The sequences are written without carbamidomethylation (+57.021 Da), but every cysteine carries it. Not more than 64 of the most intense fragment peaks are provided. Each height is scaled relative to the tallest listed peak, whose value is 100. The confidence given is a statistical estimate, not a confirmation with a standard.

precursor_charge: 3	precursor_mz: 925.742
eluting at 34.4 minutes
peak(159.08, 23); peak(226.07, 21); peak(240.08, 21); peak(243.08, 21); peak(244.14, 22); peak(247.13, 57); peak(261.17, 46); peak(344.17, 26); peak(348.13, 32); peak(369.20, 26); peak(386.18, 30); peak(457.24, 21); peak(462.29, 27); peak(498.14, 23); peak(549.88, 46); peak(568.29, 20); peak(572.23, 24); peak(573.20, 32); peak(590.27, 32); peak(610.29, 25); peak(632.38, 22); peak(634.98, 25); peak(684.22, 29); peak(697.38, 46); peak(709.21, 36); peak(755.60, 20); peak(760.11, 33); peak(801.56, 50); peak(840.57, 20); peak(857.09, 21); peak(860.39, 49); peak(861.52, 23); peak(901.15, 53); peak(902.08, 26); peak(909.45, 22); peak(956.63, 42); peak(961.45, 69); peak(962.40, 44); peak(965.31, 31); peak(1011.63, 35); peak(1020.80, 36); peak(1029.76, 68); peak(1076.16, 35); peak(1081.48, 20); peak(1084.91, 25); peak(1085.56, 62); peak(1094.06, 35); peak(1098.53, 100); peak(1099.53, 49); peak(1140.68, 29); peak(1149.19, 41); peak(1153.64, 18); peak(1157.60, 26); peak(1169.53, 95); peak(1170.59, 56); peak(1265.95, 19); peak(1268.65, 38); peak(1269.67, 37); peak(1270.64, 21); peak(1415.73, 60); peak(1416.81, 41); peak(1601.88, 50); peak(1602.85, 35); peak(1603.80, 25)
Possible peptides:
  MDTNQQEQAQWFVAHTYSGYENK, secure
Calculated monoisotopic mass: 2774.2031 Da; Matched intensity: 62%; Backbone bonds with an ion: 17 of 22; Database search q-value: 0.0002; Residues the ladder does not order: M1-D2, A9-Q10, G19-E21, N22-K23
Peak identities:
159.08  immonium W
244.14  y2-NH3
247.13  b2
261.17  y2
348.13  b3
462.29  b4
549.88  y9(2+)
572.23  b5-H2O
573.20  b5-NH3
590.27  b5
610.29  y5
634.98  y11(2+)
697.38  y6
801.56  y13(2+)
860.39  y7
861.52  y7 M+1
901.15  y15(2+)
961.45  y8
962.40  y8 M+1
965.31  y16(2+)
1029.76  y17(2+)
1081.48  y9-NH3
1098.53  y9
1099.53  y9 M+1
1157.60  y19(2+)
1169.53  y10
1170.59  y10 M+1
1268.65  y11
1269.67  y11 M+1
1415.73  y12
1416.81  y12 M+1
1601.88  y13
1602.85  y13 M+1

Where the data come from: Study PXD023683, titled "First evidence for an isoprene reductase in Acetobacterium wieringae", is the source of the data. Digested with trypsin. Fragmentation was carried out by HCD, with Orbitrap Fusion Lumos as the instrument. The fragment scans are low resolution (about ±0.5 m/z).